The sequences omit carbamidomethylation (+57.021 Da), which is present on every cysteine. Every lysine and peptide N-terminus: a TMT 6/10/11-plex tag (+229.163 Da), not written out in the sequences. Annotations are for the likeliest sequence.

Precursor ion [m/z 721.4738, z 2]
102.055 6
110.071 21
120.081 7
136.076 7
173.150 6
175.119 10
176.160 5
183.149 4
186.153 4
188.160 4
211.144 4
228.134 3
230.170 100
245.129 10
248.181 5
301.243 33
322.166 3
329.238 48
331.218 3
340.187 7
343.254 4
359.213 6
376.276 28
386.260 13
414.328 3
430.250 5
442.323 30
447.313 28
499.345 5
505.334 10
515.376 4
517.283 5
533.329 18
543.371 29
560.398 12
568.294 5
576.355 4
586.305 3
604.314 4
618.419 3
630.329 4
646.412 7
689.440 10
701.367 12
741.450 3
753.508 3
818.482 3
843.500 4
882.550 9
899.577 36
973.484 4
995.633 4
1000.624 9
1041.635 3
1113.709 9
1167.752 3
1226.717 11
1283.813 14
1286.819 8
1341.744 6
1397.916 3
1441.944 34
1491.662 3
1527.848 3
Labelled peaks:
* 376.276 = y1
* 447.313 = y2
* 560.398 = y3
* 689.440 = y4
* 899.577 = y6
* 1000.624 = y7
* 1113.709 = y8
* 329.238 = b1
* 442.323 = b2
* 543.371 = b3
* 753.508 = b5
* 882.550 = b6
* 995.633 = b7
* 301.243 = a1
* 414.328 = a2
* 515.376 = a3
* 1441.944 = p
* 183.149 = internal PL-CO
* 211.144 = internal PL
* 340.187 = internal PLE
* 102.055 = immonium E
* 230.170 = tag ion
Proposed peptides:
- VLTPLEIAK (0.99)
Modifications: only the fixed ones
Formula: C62[13C]8H122N12[15N]2O17
Calculated monoisotopic mass: 1440.9321 Da
Intensity explained: 63%
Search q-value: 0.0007
Taxon: Homo sapiens
Residues whose order the peaks leave open: P4-L5

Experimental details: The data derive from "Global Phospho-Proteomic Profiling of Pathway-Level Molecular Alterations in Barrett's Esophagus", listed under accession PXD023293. The origin of the sample is Homo sapiens. Sample details: material: esophageal biopsy; multiplexed: Barrett's esophagus, paired adjacent normal and non-Barrett's control biopsies. Proteolysis was carried out with trypsin. Instrument | Q Exactive HF-X. Note that fragments of known charge are reported as if singly charged.